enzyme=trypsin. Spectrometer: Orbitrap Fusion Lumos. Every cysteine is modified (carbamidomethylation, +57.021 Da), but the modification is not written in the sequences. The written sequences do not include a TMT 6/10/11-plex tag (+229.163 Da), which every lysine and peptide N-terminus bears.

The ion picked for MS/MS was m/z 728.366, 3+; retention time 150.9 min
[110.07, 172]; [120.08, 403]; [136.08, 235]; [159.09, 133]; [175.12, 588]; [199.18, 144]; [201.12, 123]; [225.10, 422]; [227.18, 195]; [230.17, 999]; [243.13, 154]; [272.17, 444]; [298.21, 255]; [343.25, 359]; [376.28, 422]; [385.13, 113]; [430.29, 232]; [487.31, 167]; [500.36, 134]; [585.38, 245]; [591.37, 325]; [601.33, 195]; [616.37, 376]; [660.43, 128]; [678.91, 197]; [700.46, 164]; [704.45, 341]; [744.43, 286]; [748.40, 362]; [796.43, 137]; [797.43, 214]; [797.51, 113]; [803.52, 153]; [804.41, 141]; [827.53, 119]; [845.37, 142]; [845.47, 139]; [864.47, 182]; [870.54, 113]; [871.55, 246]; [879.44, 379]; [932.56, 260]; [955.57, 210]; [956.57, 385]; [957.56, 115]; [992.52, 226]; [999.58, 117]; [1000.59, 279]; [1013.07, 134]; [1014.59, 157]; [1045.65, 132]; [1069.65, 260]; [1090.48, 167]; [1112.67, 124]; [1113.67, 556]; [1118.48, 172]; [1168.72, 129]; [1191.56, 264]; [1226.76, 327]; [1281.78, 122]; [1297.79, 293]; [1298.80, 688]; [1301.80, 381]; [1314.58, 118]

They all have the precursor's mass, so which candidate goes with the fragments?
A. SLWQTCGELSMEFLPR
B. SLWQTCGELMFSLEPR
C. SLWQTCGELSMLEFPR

B

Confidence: 98%
Peak identities:
- y1, 175.12
- y2, 272.17
- y5, 601.33
- y6, 748.40
- y7, 879.44
- y8, 992.52
- b2, 430.29
- b3, 616.37
- b4, 744.43
- b5, 845.47
- b8, 1191.56
- imm(F), 120.08
- imm(W), 159.09
- tag ion, 230.17